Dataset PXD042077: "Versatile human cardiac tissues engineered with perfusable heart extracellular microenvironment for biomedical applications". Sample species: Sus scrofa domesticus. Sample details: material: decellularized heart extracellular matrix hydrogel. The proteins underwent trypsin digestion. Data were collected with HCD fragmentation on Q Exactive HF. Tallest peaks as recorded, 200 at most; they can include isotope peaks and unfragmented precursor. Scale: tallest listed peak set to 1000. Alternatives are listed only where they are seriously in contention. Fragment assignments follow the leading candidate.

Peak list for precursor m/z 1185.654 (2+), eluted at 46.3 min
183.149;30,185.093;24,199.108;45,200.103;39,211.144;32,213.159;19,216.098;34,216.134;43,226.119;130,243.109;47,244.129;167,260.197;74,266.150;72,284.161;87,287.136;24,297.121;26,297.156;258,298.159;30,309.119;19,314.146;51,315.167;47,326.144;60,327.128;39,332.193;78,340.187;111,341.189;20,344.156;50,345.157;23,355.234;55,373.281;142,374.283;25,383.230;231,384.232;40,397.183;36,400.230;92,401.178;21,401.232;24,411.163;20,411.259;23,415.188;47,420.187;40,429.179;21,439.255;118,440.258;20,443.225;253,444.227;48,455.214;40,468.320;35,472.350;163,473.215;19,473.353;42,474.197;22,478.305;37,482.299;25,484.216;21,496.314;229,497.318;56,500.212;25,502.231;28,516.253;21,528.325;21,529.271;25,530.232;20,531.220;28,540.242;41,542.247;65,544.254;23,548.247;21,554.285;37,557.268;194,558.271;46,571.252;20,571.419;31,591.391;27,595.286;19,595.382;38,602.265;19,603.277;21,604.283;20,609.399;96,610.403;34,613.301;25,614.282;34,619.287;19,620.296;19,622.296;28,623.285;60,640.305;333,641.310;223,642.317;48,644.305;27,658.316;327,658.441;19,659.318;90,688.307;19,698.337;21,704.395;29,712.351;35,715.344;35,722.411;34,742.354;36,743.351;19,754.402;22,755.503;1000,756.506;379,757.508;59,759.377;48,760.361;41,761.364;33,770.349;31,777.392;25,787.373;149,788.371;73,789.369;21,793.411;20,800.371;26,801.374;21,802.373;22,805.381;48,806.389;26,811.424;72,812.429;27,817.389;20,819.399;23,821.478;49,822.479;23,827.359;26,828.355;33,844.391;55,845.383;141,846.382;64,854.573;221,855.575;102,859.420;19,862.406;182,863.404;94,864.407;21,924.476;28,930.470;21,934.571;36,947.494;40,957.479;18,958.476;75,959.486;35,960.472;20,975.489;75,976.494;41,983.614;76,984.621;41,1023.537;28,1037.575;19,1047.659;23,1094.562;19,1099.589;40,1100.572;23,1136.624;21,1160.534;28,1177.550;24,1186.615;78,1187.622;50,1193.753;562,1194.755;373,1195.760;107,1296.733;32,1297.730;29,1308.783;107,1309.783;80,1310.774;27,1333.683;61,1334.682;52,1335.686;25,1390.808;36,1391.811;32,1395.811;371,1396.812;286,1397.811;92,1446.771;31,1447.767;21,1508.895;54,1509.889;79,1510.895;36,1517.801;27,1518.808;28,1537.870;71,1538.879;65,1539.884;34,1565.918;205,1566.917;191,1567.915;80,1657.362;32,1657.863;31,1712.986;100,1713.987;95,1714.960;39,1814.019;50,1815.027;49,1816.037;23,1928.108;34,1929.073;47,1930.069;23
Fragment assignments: 183.15 is int. PL-CO, 185.09 is int. PS, 200.10 is int. AQ, 211.14 is int. PL, 213.16 is int. VI, 216.10 is int. NT, 216.13 is a2, 226.12 is b2-H2O, 243.11 is int. QN, 244.13 is b2, 260.20 is y2, 266.15 is int. VPS-H2O, 284.16 is int. VPS, 287.14 is int. SAQ, 297.16 is b3-H2O, 298.16 is b3-H2O 13C, 314.15 is int. AQN, 315.17 is b3, 326.14 is int. QNT-H2O, 340.19 is int. PLE, 341.19 is int. PLE 13C, 344.16 is int. QNT, 345.16 is int. QNT 13C, 373.28 is y3, 374.28 is y3 13C, 383.23 is int. VPSV, 384.23 is int. VPSV 13C, 401.18 is int. SAQN, 420.19 is int. NTFG, 439.26 is int. PLEV, 440.26 is int. PLEV 13C, 443.23 is b4, 444.23 is b4 13C, 455.21 is int. DPLE, 472.35 is y4, 473.35 is y4 13C, 496.31 is int. PSVVI, 497.32 is int. PSVVI 13C, 529.27 is a5, 540.24 is b5-NH3, 557.27 is b5, 558.27 is b5 13C, 571.42 is y5, 609.40 is int. PSVVII, 610.40 is int. PSVVII 13C, 640.31 is b6-H2O, 641.31 is b6-H2O 13C, 642.32 is b6-H2O 13C2, 658.32 is b6, 659.32 is b6 13C, 755.50 is y7, 756.51 is y7 13C, 757.51 is y7 13C2, 777.39 is a7, 787.37 is b7-H2O, 788.37 is b7-H2O 13C, 789.37 is b7-H2O 13C2, 805.38 is b7, 806.39 is b7 13C, 844.39 is b8-H2O, 845.38 is b8-NH3, 846.38 is b8-NH3 13C, 854.57 is y8, 855.58 is y8 13C, 862.41 is b8, 863.40 is b8 13C, 864.41 is b8 13C2, 947.49 is a9, 957.48 is b9-H2O, 975.49 is b9, 976.49 is b9 13C, 983.61 is y9, 984.62 is y9 13C, 1177.55 is b11, 1193.75 is y11, 1194.76 is y11 13C, 1195.76 is y11 13C2, 1308.78 is y12, 1309.78 is y12 13C, 1395.81 is y13, 1396.81 is y13 13C, 1397.81 is y13 13C2, 1508.90 is y14, 1509.89 is y14 13C, 1510.90 is y14 13C2, 1565.92 is y15, 1566.92 is y15 13C, 1567.92 is y15 13C2, 1712.99 is y16, 1713.99 is y16 13C, 1814.02 is y17, 1815.03 is y17 13C, 1816.04 is y17 13C2
Candidate: (cam)-VSAQNTFGISDPLEVPSVVIIK
Confidence: likely, 70%
Measured neutral mass: 2369.293 Da